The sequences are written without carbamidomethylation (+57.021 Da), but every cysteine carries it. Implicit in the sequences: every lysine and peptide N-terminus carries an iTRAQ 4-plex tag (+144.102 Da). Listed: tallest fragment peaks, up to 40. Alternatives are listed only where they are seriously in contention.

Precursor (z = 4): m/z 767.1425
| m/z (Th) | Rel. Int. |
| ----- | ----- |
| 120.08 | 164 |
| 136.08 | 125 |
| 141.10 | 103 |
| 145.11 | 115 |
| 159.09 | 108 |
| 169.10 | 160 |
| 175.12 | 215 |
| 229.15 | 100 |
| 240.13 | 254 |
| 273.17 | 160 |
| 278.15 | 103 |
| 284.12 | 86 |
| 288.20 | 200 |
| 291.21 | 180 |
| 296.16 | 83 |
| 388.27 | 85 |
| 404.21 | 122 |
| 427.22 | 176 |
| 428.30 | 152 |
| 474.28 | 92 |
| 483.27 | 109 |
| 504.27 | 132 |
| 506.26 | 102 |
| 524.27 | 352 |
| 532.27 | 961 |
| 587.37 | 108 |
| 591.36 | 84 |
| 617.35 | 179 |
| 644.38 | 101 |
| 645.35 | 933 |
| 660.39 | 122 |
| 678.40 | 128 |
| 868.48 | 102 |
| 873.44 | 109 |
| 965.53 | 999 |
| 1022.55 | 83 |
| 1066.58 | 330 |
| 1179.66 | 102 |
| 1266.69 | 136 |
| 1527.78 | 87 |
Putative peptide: QMQLPPTLDPAAMTCSLTPSGHLWLR (near certain)
Modifications: only the fixed ones
Monoisotopic mass: 3064.5418 Da
Explained intensity: 81%
Source protein: Heat shock protein beta-9 (Hspb9, Q9DAM3)
Neutral mass: 3064.541 Da
Peaks accounted for: 141.10 PA-CO internal | 145.11 intact tag | 159.09 imm. W | 169.10 PA internal | 175.12 y1 | 240.13 PAA internal | 273.17 b1 | 278.15 PPT-H2O internal | 284.12 DPA internal | 288.20 y2 | 296.16 PPT internal | 404.21 b2 | 427.22 PTLD internal | 474.28 y3 | 483.27 y8^2+ | 504.27 a3 | 524.27 PPTLD internal | 532.27 b3 | 587.37 y4 | 617.35 a4 | 645.35 b4 | 868.48 y7 | 965.53 y8 | 1066.58 y9 | 1179.66 y10 | 1266.69 y11 | 1527.78 y13

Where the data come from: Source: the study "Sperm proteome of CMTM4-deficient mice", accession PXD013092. organism=Mus musculus. Cleavage enzyme: trypsin. The instrument in this experiment was Q Exactive.